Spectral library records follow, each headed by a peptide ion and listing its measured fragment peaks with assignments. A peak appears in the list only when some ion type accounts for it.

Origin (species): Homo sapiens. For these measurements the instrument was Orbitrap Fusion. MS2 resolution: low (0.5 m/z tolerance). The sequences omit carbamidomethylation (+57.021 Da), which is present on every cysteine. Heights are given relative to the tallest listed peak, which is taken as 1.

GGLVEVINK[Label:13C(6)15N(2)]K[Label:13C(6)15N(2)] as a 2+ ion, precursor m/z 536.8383
m/z: 137.08 int: 0.62 assignment: y1-H2O
m/z: 155.11 int: 0.24 assignment: y1
m/z: 228.09 int: 1.00 assignment: b3
m/z: 291.19 int: 0.20 assignment: y2
m/z: 299.21 int: 0.21 assignment: a4
m/z: 327.25 int: 0.24 assignment: b4
m/z: 388.30 int: 0.18 assignment: y3-NH3
m/z: 405.33 int: 0.45 assignment: y3
m/z: 423.24 int: 0.19 assignment: y7++
m/z: 518.39 int: 0.40 assignment: y4
m/z: 617.46 int: 0.44 assignment: y5
m/z: 728.51 int: 0.25 assignment: y6-H2O
m/z: 746.44 int: 0.99 assignment: y6
m/z: 747.47 int: 0.39 assignment: y6 13C
m/z: 845.58 int: 0.51 assignment: y7
m/z: 846.49 int: 0.24 assignment: y7 13C
Match confidence: very high

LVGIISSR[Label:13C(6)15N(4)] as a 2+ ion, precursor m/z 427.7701
m/z: 167.08 int: 0.04 assignment: y1-H2O
m/z: 185.15 int: 0.82 assignment: y1 or a2
m/z: 213.12 int: 0.16 assignment: b2
m/z: 252.14 int: 0.02 assignment: b3-H2O
m/z: 254.06 int: 0.08 assignment: y2-H2O
m/z: 270.10 int: 0.14 assignment: b3
m/z: 272.12 int: 0.04 assignment: y2
m/z: 341.14 int: 0.11 assignment: y3-H2O
m/z: 355.27 int: 0.03 assignment: a4
m/z: 359.15 int: 0.10 assignment: y3
m/z: 371.15 int: 0.03 assignment: y7++
m/z: 454.24 int: 0.06 assignment: y4-H2O
m/z: 472.26 int: 0.25 assignment: y4
m/z: 473.21 int: 0.05 assignment: y4 13C
m/z: 585.38 int: 0.05 assignment: y5
m/z: 624.35 int: 0.08 assignment: y6-H2O
m/z: 642.44 int: 1.00 assignment: y6
m/z: 643.41 int: 0.25 assignment: y6 13C
m/z: 741.44 int: 0.15 assignment: y7
m/z: 742.46 int: 0.04 assignment: y7 13C
Match confidence: very high

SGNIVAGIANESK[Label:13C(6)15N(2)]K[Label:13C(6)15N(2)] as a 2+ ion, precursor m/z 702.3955
m/z: 137.10 int: 0.15 assignment: y1-H2O
m/z: 145.12 int: 0.08 assignment: b2
m/z: 155.05 int: 0.12 assignment: y1
m/z: 231.12 int: 0.07 assignment: a3
m/z: 242.17 int: 0.08 assignment: b3-NH3
m/z: 259.12 int: 0.73 assignment: b3
m/z: 344.19 int: 0.40 assignment: a4
m/z: 372.15 int: 0.35 assignment: b4
m/z: 373.15 int: 0.09 assignment: b4 13C
m/z: 378.28 int: 0.11 assignment: y3
m/z: 443.25 int: 0.14 assignment: a5
m/z: 454.31 int: 0.10 assignment: b5-NH3
m/z: 467.34 int: 0.10 assignment: y9++
m/z: 471.20 int: 0.12 assignment: b5
m/z: 507.27 int: 0.09 assignment: y4
m/z: 621.42 int: 0.11 assignment: y5
m/z: 630.33 int: 0.18 assignment: y12++
m/z: 692.41 int: 0.22 assignment: y6
m/z: 805.46 int: 0.09 assignment: y7
m/z: 862.51 int: 0.59 assignment: y8
m/z: 863.55 int: 0.20 assignment: y8 13C
m/z: 915.63 int: 0.08 assignment: y9-H2O
m/z: 933.58 int: 1.00 assignment: y9
m/z: 934.54 int: 0.47 assignment: y9 13C
m/z: 1032.58 int: 0.75 assignment: y10
m/z: 1033.58 int: 0.43 assignment: y10 13C
Match confidence: very high

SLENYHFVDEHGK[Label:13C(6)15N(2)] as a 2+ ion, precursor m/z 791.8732
m/z: 137.13 int: 0.39 assignment: y1-H2O
m/z: 173.11 int: 1.00 assignment: a2
m/z: 201.15 int: 0.60 assignment: b2
m/z: 212.14 int: 0.65 assignment: y2
m/z: 330.09 int: 0.19 assignment: b3
m/z: 349.15 int: 0.47 assignment: y3
m/z: 444.21 int: 0.16 assignment: b4
m/z: 460.19 int: 0.17 assignment: y4-H2O
m/z: 478.21 int: 0.35 assignment: y4
m/z: 593.27 int: 0.27 assignment: y5
m/z: 607.26 int: 0.20 assignment: b5
m/z: 627.45 int: 0.21 assignment: y10++
m/z: 682.77 int: 0.21 assignment: y11-H2O++
m/z: 692.41 int: 0.58 assignment: y6
m/z: 727.38 int: 0.28 assignment: b6-NH3
m/z: 744.35 int: 0.21 assignment: b6
m/z: 839.39 int: 0.73 assignment: y7
m/z: 840.39 int: 0.40 assignment: y7 13C
m/z: 891.38 int: 0.19 assignment: b7
m/z: 976.40 int: 0.71 assignment: y8
m/z: 977.44 int: 0.44 assignment: y8 13C
m/z: 1105.44 int: 0.20 assignment: b9
m/z: 1139.56 int: 0.17 assignment: y9
m/z: 1235.46 int: 0.23 assignment: y10-H2O
Match confidence: very high

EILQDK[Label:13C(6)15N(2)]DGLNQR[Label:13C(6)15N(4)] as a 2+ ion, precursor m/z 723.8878
m/z: 185.11 int: 0.33 assignment: y1
m/z: 215.12 int: 0.93 assignment: a2
m/z: 225.19 int: 0.21 assignment: b2-H2O
m/z: 243.16 int: 0.66 assignment: b2
m/z: 427.26 int: 0.21 assignment: y3
m/z: 597.40 int: 1.00 assignment: y5
m/z: 598.31 int: 0.24 assignment: y5 13C
m/z: 602.96 int: 0.73 assignment: y10++
m/z: 712.35 int: 0.73 assignment: y6
m/z: 714.72 int: 0.36 assignment: prec-H2O++
m/z: 848.50 int: 0.60 assignment: y7
m/z: 849.40 int: 0.21 assignment: y7 13C
m/z: 963.50 int: 0.92 assignment: y8
m/z: 964.46 int: 0.34 assignment: y8 13C
m/z: 1074.46 int: 0.25 assignment: y9-NH3
m/z: 1091.57 int: 0.57 assignment: y9
m/z: 1092.53 int: 0.27 assignment: y9 13C
m/z: 1204.64 int: 0.38 assignment: y10
Match confidence: very high

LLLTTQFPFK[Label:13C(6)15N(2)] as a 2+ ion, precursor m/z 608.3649
m/z: 120.12 int: 0.23 assignment: F immonium
m/z: 137.04 int: 0.09 assignment: y1-H2O
m/z: 155.07 int: 0.12 assignment: y1
m/z: 199.17 int: 1.00 assignment: a2
m/z: 227.13 int: 0.53 assignment: b2
m/z: 302.11 int: 0.10 assignment: y2
m/z: 399.25 int: 0.59 assignment: y3
m/z: 400.13 int: 0.09 assignment: y3 13C
m/z: 546.32 int: 0.22 assignment: y4
m/z: 674.34 int: 0.08 assignment: y5
m/z: 775.42 int: 0.20 assignment: y6
m/z: 776.37 int: 0.09 assignment: y6 13C
m/z: 876.39 int: 0.37 assignment: y7
m/z: 877.39 int: 0.16 assignment: y7 13C
m/z: 989.47 int: 0.43 assignment: y8
m/z: 990.50 int: 0.24 assignment: y8 13C
Match confidence: very high